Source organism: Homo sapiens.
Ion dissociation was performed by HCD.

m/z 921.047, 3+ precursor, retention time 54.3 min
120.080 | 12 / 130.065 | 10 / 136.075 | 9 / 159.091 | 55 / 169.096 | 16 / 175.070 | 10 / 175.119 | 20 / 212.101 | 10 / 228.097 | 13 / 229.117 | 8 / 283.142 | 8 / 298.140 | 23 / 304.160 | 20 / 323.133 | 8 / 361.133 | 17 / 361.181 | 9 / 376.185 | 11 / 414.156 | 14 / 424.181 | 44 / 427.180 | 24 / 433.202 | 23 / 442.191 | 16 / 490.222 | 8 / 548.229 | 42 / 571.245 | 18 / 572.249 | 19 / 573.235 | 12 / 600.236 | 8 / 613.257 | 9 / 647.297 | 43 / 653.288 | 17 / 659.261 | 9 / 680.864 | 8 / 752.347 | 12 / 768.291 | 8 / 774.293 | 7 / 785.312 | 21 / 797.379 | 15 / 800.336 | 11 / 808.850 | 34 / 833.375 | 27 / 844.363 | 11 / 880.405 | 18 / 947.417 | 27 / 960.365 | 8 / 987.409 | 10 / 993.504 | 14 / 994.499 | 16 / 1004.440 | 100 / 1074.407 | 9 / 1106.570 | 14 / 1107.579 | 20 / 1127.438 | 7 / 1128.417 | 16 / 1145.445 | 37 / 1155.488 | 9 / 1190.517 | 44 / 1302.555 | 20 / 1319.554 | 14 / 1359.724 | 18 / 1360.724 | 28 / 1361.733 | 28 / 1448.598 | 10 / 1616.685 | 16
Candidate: SSADPNSDWNAPAEEWGNWVDEER
Assignment confidence: very strong
Modified residues: none
Elemental formula: C118H161N33O45
Calculated monoisotopic mass: 2760.1324 Da
Share of listed intensity explained: 61%
Cleavages seen: 18 of 23
Protein match: Protein LYRIC (MTDH, Q86UE4)
Organism: Homo sapiens
Observed mass: 2760.119 Da
Order taken from the database: A3-D4, P5-S7, P12-A13
Fragment annotation: 159.091 is immonium W, 169.096 is int(AP), 175.070 is b2, 175.119 is y1, 212.101 is int(PN), 228.097 is b3-H2O, 298.140 is int(PAE), 304.160 is y2, 361.133 is b4, 427.180 is int(PAEE), 433.202 is y3, 548.229 is y4, 600.236 is int(PNSDW), 613.257 is int(PAEEW), 647.297 is y5, 659.261 is b7, 774.293 is b8, 800.336 is y13-NH3++, 808.850 is y13++, 833.375 is y6, 844.363 is y14++, 947.417 is y7, 960.365 is b9, 987.409 is y8-NH3, 1004.440 is y8, 1074.407 is b10, 1127.438 is b11-H2O, 1128.417 is b11-NH3, 1145.445 is b11, 1190.517 is y9, 1319.554 is y10, 1448.598 is y11, 1616.685 is y13